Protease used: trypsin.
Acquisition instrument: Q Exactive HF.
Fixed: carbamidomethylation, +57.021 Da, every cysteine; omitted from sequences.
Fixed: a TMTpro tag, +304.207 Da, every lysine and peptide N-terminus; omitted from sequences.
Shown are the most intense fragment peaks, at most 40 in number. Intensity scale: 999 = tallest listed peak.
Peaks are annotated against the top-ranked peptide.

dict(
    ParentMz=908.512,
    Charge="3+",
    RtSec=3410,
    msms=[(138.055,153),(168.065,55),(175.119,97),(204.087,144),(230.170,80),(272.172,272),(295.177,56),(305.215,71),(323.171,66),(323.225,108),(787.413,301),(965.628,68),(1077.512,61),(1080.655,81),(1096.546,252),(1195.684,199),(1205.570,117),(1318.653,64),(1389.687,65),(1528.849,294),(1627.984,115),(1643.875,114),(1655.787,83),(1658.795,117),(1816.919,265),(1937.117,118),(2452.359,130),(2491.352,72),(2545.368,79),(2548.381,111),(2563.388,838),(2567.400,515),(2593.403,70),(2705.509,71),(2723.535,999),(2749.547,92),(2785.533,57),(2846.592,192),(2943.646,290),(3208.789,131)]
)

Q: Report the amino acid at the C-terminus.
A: Residue: arginine (R).

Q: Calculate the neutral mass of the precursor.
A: 2722.514 Da, i.e. (m/z − 1.00728) × 3.

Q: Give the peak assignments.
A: 175.119 (y1); 272.172 (y2); 787.413 (y6); 1096.546 (y9); 1528.849 (y10); 1643.875 (y11); 965.628 (b3); 1080.655 (b4); 1195.684 (b5); 1627.984 (b6); 1937.117 (b9); 2452.359 (b13); 2723.535 (precursor); 305.215 (cleaved tag)

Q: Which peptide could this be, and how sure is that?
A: KLDDDKPPDICLEPR
Posterior probability: 99%

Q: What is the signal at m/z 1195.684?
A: m/z 1195.684, ion b5, the first 5 residues (KLDDD), charge 1+.